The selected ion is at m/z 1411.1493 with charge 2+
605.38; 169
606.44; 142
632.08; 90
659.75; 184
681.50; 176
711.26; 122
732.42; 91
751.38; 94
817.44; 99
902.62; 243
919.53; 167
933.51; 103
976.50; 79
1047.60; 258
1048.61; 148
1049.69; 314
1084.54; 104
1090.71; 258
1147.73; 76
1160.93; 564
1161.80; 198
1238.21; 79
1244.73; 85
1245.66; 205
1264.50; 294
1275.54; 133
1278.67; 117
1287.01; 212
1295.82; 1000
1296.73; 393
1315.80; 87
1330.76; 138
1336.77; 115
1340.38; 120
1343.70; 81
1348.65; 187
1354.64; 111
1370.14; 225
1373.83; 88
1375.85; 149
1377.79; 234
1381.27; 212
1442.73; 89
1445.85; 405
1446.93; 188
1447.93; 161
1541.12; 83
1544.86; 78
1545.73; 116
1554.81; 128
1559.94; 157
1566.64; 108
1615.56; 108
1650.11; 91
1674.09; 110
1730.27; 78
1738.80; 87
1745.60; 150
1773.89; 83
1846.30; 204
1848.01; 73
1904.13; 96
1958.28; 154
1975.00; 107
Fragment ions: 605.38 y5 | 919.53 y8 | 1047.60 y10 | 1160.93 y11 | 1445.85 y14 | 1975.00 y19 | 1295.82 y24^2+ | 732.42 b6 | 1147.73 b10 | 1545.73 b14 | 1773.89 b16 | 1238.21 y23-H2O^2+ | 1245.66 b11-NH3 | 1048.61 y10 iso1 | 1161.80 y11 iso1 | 1446.93 y14 iso1
Peptide matches:
1) TEPM[Oxidation]AWNETADLGLDIGAQGEPLGYR as its M+1 isotope: speculative, 35%

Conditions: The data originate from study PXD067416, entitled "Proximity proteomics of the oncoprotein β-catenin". Origin (species): Homo sapiens. Protein digestion was performed with trypsin. The mass spectrometer used was LTQ Orbitrap Velos, with CID as the fragmentation method. Expect fragment mass errors of up to 0.5 m/z.